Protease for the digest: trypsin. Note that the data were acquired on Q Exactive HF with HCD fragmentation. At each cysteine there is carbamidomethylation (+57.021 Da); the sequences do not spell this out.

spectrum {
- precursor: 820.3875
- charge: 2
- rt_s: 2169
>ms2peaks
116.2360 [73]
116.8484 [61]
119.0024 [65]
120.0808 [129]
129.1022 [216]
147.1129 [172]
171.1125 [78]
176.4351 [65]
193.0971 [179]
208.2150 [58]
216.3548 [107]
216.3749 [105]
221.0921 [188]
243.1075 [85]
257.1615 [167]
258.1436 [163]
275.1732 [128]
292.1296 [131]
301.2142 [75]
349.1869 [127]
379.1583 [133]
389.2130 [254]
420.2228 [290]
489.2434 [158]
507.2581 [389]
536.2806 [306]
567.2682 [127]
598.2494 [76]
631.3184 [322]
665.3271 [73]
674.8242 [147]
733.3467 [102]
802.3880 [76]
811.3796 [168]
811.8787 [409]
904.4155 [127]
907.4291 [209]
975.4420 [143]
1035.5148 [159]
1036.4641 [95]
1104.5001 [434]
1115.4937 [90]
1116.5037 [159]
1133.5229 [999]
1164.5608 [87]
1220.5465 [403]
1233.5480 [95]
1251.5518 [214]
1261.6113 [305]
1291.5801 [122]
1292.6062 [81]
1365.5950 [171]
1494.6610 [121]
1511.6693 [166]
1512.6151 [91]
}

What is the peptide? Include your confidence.
1) KGYASPEGNAEFNQK: 99%

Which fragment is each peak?
120.0808 F immonium
129.1022 y1-H2O
147.1129 y1
193.0971 internal GY-CO
221.0921 internal GY
243.1075 internal NQ
257.1615 y2-H2O
258.1436 y2-NH3
275.1732 y2
292.1296 internal GYA
349.1869 b3
379.1583 internal GYAS
389.2130 y3
420.2228 b4
489.2434 b5-H2O
507.2581 b5
536.2806 y4
567.2682 y10 2+
598.2494 internal PEGNAE
665.3271 y5
733.3467 b7
811.3796 p-H2O 2+
811.8787 p-NH3 2+
904.4155 b9
907.4291 y8
975.4420 b10
1036.4641 y9
1104.5001 b11
1115.4937 y10-H2O
1116.5037 y10-NH3
1133.5229 y10
1220.5465 y11
1233.5480 b12-H2O
1251.5518 b12
1291.5801 y12
1365.5950 b13
1494.6610 y14-NH3
1511.6693 y14

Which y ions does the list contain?
y1, y2, y3, y4, y5, y8, y9, y10, y11, y12 and y14.